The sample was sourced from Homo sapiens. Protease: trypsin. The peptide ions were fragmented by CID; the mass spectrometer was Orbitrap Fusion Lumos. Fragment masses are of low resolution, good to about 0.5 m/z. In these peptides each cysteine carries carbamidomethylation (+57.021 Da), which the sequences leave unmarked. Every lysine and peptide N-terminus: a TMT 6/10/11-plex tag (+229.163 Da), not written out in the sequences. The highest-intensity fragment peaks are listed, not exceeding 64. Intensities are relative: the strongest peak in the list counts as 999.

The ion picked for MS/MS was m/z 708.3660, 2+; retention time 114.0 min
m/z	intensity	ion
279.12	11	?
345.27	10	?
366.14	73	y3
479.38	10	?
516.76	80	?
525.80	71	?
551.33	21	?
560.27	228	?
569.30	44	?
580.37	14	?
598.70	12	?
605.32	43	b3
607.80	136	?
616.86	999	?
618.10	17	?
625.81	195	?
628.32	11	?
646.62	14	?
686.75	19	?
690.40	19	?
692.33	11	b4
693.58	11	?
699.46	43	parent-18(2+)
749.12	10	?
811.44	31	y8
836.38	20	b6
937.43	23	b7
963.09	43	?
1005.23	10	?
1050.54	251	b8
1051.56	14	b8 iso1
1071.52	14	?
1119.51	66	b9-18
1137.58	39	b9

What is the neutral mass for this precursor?
Computed: 1414.717 Da. Method: (m/z − 1.00728) × 2.

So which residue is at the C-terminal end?
Phenylalanine, written F.

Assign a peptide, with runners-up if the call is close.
{"DPYSGSTISLF": "firm"}

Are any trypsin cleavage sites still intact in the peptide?
It has none.